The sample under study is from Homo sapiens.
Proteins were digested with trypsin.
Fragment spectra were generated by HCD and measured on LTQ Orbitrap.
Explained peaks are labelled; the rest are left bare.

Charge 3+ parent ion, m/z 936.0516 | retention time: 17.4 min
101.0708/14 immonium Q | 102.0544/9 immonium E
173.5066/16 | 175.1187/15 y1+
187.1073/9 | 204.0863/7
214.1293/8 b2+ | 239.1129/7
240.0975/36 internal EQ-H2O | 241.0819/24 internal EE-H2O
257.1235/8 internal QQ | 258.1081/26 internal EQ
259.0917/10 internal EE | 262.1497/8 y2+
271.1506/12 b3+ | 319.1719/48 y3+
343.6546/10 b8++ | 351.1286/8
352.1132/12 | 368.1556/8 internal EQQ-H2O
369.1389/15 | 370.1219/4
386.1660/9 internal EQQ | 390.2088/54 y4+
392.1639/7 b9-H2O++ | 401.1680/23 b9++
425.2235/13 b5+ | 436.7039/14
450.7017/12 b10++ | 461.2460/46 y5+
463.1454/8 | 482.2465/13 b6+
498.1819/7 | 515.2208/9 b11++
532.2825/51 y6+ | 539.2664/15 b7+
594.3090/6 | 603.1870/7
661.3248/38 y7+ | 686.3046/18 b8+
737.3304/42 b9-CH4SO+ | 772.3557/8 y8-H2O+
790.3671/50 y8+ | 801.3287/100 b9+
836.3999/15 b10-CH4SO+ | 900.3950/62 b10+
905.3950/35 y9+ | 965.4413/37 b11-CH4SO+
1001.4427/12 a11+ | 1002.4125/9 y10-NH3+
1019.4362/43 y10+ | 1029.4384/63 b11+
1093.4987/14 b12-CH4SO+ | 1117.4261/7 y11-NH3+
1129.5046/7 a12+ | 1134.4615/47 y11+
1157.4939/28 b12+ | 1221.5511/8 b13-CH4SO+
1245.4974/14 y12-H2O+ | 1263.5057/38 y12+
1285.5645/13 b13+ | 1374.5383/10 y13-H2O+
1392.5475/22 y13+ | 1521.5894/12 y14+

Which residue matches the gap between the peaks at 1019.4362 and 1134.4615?
They sit 115.0253 apart, and that matches aspartate (D) (residue mass 115.0269).

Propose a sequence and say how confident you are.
{"RGGPGGGM[+15.9949]DVEQQEEEDNDEEAAAGSR": "high"}